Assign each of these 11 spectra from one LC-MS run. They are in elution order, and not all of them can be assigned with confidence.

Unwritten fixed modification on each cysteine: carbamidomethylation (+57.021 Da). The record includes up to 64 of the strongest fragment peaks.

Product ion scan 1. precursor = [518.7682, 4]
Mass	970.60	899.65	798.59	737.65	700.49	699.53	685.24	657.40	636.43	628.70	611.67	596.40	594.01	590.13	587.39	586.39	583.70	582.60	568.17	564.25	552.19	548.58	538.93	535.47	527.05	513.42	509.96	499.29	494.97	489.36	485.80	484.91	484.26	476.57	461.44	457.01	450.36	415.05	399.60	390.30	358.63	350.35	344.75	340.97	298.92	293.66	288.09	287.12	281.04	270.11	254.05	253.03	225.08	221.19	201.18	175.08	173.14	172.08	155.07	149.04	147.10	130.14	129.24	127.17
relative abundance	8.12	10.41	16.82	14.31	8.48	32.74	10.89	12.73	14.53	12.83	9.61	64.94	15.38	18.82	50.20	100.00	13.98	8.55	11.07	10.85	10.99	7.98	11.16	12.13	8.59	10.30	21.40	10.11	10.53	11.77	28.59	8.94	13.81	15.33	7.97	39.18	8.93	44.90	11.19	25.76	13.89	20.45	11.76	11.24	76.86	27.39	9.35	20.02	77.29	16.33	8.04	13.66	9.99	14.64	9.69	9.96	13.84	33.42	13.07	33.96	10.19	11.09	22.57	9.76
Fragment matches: y1 +K 147.10; y3 +KD 390.30; y4 +V 489.36; y5 +P 586.39; y6 +L 699.53; y6^2+ 350.35; y7 +V 798.59; y8 +T 899.65; y8^2+ 450.36; y9 +A 970.60; y9^2+ 485.80; y11^2+ +N(deam)T 594.01; y14^2+ +GET 737.65; y17^3+ +PSK 596.40; b2 +NG 172.08; b3 +D 287.12; b2-NH3 155.07; b3-NH3 270.11; y6 isotope 700.49
Proposed peptide: NGDPSKGETN(deam)TATVLPVKDK (prob. 75%) or N(deam)GDPSKGETNTATVLPVKDK (prob. 20%)
The site of the modification is ambiguous.

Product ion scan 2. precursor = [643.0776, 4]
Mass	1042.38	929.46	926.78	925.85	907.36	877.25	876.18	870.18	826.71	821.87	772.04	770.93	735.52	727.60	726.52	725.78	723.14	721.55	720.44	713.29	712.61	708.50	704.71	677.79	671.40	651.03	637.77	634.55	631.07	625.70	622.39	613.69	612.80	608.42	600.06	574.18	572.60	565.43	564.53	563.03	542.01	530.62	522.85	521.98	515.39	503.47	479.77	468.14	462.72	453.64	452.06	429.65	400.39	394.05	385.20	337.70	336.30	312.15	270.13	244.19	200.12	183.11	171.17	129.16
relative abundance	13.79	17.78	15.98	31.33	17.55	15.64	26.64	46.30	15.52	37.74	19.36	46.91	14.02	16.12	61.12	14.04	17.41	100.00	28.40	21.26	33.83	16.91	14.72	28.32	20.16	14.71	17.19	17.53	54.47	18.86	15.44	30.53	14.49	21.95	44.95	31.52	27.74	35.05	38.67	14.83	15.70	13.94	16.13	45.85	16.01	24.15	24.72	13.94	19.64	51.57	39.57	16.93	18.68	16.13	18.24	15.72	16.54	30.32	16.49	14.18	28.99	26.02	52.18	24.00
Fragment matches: y2 +PK 244.19; y9 876.18; y17^2+ 821.87; b2 +RL 270.13; b3 +N(deam) 385.20; b6 +SAG 600.06; b7^2+ +A 336.30; b19^2+ 925.85; b11^2+ or y12^2+ 564.53; y15^2+ or b14^2+ 721.55; y9 isotope 877.25
Proposed peptide: RLN(deam)SAGAEQVTGKEPPGGVTSSNSPK (prob. 95%)
Stretches of unproven order: R1-L2, S4-G6, E8-Q9, V10-G17, G18-V19, T20-S24, P25-K26

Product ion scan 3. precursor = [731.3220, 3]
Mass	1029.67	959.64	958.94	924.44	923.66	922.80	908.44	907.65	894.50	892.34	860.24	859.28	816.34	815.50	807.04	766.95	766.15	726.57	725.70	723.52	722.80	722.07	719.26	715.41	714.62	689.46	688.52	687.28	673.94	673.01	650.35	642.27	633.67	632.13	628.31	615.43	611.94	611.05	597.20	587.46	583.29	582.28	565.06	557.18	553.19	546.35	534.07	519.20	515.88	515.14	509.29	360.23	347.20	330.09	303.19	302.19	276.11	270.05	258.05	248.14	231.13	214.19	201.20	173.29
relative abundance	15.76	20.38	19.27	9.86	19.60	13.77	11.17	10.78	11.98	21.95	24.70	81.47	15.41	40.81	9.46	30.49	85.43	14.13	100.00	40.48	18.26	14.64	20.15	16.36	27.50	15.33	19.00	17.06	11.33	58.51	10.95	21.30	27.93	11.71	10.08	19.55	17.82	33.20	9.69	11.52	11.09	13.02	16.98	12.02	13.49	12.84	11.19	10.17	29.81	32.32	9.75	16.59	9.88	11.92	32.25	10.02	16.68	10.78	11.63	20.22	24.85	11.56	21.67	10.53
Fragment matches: y3 +NAR 360.23; y5 +AD 546.35; y9 892.34; y10^2+ +H 515.14; y11^2+ +V 565.06; y12^2+ +T 615.43; y13^2+ +N(deam) 673.01; y15^2+ +GE 766.15; y16^2+ +V 815.50; y18^2+ +ES 923.66; y19^2+ +A 958.94; b2 +QF 276.11; b3 +A 347.20; b7 719.26; b11^2+ 582.28; b14^2+ +HGS 722.80; b2-H2O 258.05; b3-NH3 330.09; a2 248.14; b17^2+ or y17^2+ 859.28; p-H2O^3+ 725.70
Proposed peptide: QFAESVGEN(deam)TVHGSDSADNAR (prob. 95%)
Stretches of unproven order: Q1-F2, E4-S5, G13-S14, D15-S16, A17-D18, N19-R21

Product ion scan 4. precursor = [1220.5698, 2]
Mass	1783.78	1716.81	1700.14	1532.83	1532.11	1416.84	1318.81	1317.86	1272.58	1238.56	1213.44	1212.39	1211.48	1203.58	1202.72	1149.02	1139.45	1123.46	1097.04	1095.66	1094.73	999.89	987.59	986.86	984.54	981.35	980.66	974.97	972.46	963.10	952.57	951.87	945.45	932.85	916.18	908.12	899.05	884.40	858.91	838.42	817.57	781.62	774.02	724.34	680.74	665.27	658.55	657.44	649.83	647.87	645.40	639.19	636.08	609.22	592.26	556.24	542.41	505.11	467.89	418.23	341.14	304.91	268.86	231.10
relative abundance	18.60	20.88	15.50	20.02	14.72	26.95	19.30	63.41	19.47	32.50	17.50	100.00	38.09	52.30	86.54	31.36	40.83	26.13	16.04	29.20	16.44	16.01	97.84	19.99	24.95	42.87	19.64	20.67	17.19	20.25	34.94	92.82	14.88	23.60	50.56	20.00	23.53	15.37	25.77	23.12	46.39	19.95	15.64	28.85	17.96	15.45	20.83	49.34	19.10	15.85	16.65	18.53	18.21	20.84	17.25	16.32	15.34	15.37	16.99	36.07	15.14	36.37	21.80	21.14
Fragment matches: y4 418.23; y7 +PAA 657.44; y8 +C 817.57; y10 +GI 987.59; y12 +SK 1202.72; y13 +N(deam) 1317.86; y14 +V 1416.84; y19^2+ 980.66; y22^2+ +STE 1139.45; b5 609.22; b10 1123.46; b11 +N(deam) 1238.56; b16 1783.78; b21^2+ 1097.04; y2-NH3 231.10; y6-H2O 542.41; b5-NH3 592.26; y21^2+ or a10 1095.66; p-H2O^2+ 1211.48; y7 isotope 658.55; y12 isotope 1203.58; y13 isotope 1318.81
Proposed peptide: YSTEQNGEDVN(deam)SKGICPAALGTK (prob. 50%) or YSTEQN(deam)GEDVNSKGICPAALGTK (prob. 45%)
The site of the modification is ambiguous.

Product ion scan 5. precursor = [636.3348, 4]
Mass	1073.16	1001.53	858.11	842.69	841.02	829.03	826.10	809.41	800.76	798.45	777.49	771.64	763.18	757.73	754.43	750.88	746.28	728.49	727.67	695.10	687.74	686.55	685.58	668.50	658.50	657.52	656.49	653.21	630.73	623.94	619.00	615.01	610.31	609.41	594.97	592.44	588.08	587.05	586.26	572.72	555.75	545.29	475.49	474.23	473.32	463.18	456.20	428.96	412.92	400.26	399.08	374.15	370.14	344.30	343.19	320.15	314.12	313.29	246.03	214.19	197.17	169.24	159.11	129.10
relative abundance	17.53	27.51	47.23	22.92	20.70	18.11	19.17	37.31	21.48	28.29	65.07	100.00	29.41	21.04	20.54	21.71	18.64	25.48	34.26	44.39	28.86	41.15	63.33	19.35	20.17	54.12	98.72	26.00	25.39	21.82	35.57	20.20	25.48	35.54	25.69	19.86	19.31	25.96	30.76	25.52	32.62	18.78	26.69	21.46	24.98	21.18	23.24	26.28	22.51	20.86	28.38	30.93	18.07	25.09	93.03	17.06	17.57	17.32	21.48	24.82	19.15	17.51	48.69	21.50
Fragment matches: y2 +VK 246.03; y3 +P 343.19; y4 +L 456.20; y6 +TV 656.49; y7 +A 727.67; y15^2+ 771.64; y16^2+ +D 829.03; y19^3+ +KN(deam)G 653.21; y22^3+ +WSV 777.49; b2 +VN 214.19; b5 +WSV 586.26; b9 1001.53; y1-H2O 129.10; b2-NH3 197.17; imm. W 159.11
Proposed peptide: VNWSVKN(deam)GDPSKGETNTATVLPVK (prob. 90%)
Stretches of unproven order: V1-N2, W3-V5, K6-G8, P10-T17, T19-V20, V23-K24

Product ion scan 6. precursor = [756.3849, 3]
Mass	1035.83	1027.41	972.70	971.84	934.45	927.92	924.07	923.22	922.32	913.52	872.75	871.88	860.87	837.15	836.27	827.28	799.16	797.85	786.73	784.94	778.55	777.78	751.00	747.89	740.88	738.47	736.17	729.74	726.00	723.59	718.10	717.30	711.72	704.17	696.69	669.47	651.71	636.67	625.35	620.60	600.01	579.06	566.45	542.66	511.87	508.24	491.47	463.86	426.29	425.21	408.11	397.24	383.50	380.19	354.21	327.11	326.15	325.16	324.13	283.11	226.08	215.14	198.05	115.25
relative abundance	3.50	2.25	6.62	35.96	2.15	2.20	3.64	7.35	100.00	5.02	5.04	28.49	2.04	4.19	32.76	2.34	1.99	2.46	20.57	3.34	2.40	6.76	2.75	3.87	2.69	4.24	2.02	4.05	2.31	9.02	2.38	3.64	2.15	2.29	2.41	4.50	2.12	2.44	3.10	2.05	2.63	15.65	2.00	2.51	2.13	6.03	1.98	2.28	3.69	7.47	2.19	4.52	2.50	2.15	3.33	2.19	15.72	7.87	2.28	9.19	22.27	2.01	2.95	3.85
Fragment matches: y11^2+ 579.06; y15^2+ 786.73; y18^2+ +TAV 922.32; y19^2+ +V 971.84; b2 +(carb)-GP 198.05; b3 +Q 326.15; b4 +V 425.21; y16^2+ or b17^2+ 836.27; b18^2+ or y17^2+ 871.88
Proposed peptide: (carb)-GPQVTAVNSVDTSTAEAAPPRR (prob. 35%) or something else (prob. 65%)

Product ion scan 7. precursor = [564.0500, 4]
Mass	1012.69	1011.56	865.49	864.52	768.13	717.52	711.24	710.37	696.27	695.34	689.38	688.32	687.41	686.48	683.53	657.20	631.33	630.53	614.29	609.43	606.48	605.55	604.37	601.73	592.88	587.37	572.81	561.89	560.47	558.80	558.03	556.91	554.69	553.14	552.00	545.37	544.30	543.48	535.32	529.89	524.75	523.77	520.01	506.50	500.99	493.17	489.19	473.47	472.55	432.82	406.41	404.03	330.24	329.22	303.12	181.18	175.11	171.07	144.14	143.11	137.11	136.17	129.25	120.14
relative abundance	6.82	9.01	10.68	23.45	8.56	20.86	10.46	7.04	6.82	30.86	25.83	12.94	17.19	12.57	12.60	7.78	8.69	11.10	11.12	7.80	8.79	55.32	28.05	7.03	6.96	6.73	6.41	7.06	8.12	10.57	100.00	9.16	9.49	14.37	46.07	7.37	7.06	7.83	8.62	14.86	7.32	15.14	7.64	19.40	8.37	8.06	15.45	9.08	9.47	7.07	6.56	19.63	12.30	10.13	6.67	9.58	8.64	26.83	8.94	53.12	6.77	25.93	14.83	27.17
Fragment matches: y1 +R 175.11; y2 +K 303.12; y4 +GE 489.19; y5 +N(deam) 604.37; y6 +I 717.52; y7 +F 864.52; y7^2+ 432.82; y8 +F 1011.56; y8^2+ 506.50; y9^2+ +T 556.91; y10^2+ +P 605.55; y10^3+ 404.03; b2 +GL 171.07; b9^2+ 472.55; y5-NH3 587.37; b7-NH3 710.37; b13-H2O^2+ 686.48; a2 143.11; b13^2+ or y18^3+ 695.34; imm. F 120.14; y7 isotope 865.49; y8 isotope 1012.69
Proposed peptide: GLDTLKVESTPTFFIN(deam)GEKR (prob. 98%)
Stretches of unproven order: G1-L2, D3-S9, G17-E18

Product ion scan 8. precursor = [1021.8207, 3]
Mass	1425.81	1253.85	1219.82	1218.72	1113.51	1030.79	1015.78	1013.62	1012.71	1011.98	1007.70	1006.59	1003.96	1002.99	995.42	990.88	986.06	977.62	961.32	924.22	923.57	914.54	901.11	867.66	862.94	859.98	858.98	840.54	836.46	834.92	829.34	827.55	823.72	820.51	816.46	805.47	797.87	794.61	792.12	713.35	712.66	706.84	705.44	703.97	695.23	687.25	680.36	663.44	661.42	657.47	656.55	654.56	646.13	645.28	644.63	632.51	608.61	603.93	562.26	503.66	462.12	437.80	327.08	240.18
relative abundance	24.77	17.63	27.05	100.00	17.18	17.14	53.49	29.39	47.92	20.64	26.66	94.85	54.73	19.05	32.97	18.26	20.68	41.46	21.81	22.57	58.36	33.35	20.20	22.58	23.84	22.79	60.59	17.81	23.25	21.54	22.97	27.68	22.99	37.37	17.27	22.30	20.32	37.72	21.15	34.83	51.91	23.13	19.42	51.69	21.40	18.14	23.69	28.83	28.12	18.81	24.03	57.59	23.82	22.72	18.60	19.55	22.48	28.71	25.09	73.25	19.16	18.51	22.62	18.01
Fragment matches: y6 705.44; y9 +PGF 1006.59; y11 +PD 1218.72; y14^2+ +YEE 820.51; b6 680.36; b10^2+ 562.26; b13^2+ +TTV 712.66; b14^2+ +Y 794.61; b15^2+ +E 858.98; b16^2+ +E 923.57; b22^2+ 1253.85; b13-H2O^2+ 703.97; b16-H2O^2+ 914.54; b12^2+ or b6-NH3 663.44; p-H2O^3+ 1015.78; y9 isotope 1007.70; y11 isotope 1219.82
Proposed peptide: HRLGTDQ(deam)AQDTTVYEEPDPGFFVNIGR (prob. 50%) or HRLGTDQAQ(deam)DTTVYEEPDPGFFVNIGR (prob. 35%) or something else (prob. 15%)
The site of the modification is ambiguous.

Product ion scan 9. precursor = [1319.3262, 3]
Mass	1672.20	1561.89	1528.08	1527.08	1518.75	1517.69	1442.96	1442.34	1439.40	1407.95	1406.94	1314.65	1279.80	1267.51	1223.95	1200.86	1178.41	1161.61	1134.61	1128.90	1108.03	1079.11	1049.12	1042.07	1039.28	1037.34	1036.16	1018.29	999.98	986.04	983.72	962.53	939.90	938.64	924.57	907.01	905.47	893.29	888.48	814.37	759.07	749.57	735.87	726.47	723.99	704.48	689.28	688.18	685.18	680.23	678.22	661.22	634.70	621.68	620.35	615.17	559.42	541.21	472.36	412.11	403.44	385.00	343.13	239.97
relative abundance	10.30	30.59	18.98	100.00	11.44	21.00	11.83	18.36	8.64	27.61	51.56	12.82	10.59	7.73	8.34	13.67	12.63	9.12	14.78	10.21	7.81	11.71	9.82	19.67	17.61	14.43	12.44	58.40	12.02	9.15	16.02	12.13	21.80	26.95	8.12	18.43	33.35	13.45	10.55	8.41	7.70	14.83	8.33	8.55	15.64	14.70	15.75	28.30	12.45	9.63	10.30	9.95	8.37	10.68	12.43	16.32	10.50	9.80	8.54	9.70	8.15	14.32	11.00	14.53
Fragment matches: y8 938.64; y24^2+ 1314.65; y26^2+ +PS 1406.94; y27^2+ +A 1442.34; y29^3+ +PA 1018.29; y30^2+ +A 1561.89; y36^3+ 1267.51; b3 +(carb)-IEG 343.13; b4 +E 472.36; b5 +S 559.42; b8 +FQA 905.47; b22^2+ 1108.03; b5-H2O 541.21; b8-NH3 888.48; b23-H2O^2+ 1134.61
Proposed peptide: (carb)-IEGESFQAPAAPSAGTSIAEKEAPNTEYKPLLPNQTR (prob. 35%) or something else (prob. 65%)

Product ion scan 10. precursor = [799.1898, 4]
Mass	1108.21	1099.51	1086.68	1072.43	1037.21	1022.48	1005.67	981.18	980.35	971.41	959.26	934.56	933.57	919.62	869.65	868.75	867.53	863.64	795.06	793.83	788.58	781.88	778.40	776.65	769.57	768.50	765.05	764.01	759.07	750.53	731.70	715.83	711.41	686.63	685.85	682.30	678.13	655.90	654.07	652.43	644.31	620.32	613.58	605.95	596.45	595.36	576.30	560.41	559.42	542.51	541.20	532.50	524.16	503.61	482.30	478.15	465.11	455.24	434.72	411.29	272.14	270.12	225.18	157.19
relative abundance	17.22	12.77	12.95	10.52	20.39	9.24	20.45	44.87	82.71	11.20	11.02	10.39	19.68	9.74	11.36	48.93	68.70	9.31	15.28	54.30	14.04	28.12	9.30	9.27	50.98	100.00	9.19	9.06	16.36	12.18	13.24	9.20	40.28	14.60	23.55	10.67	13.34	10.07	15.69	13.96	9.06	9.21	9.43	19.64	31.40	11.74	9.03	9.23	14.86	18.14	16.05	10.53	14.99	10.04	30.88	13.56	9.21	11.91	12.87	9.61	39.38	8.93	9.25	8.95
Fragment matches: y2 +PR 272.14; y4 +PL 482.30; y5 +N 596.45; y6 +D 711.41; y7 +G 768.50; y8 +V 867.53; y14^2+ 731.70; b6 559.42; b12^2+ 605.95; b21^2+ 1072.43; y1-H2O 157.19; y7-H2O 750.53; b19^2+ or y9 980.35; y7 isotope 769.57
Proposed peptide: (carb)-AASGTKPNALQQPLKPSPELAAIVGDNPLPR (prob. 20%) or AASGTK(carb)PNALQQPLKPSPELAAIVGDNPLPR (prob. 15%) or something else (prob. 65%)
The site of the modification is ambiguous.

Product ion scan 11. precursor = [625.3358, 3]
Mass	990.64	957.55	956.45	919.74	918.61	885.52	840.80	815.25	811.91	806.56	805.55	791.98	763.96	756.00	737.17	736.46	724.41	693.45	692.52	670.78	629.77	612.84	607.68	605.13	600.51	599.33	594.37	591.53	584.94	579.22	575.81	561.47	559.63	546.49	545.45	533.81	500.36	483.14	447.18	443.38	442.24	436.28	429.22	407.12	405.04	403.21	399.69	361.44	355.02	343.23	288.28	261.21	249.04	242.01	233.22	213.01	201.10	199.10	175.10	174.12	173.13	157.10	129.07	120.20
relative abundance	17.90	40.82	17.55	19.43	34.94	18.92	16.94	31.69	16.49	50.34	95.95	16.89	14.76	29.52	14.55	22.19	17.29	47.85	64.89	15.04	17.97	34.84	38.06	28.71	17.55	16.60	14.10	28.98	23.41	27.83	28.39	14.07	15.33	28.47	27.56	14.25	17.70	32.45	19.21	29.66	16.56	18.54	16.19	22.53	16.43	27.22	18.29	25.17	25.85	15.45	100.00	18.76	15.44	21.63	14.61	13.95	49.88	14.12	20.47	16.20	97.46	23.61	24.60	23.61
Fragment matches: y5 545.45; y6 +F 692.52; y7 +L 805.55; y8 +L 918.61; y10^2+ +QA 559.63; y13^2+ +PEQ 736.46; b2 +TV 201.10; b3 +S 288.28; b4 +D 403.21; b5 +P 500.36; b8 +EQQ 885.52; b8^2+ 443.38; b9 +A 956.45; y1-H2O 129.07; a2 173.13; imm. F 120.20; y7 isotope 806.56; y8 isotope 919.74
Proposed peptide: TVSDPEQQALLFGQ(deam)VLK (prob. 80%) or something else (prob. 20%)

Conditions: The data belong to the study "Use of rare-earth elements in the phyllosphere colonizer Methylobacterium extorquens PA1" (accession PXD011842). The sample was prepared from Methylorubrum extorquens PA1. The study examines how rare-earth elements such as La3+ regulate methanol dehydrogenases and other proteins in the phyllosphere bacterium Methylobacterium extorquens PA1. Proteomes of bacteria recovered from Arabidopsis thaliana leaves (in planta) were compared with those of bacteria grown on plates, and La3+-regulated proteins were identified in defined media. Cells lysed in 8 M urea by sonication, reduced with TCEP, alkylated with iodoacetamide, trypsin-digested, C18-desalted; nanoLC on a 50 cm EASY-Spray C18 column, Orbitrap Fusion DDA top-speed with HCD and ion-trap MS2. Conditions of this sample: strain: PA1; material: bacterial cells; setting: in planta (Arabidopsis thaliana phyllosphere). The protease here was trypsin. The fragmentation method was HCD, and the measurements were made on Orbitrap Fusion. The fragment scans are low resolution (about ±0.5 m/z).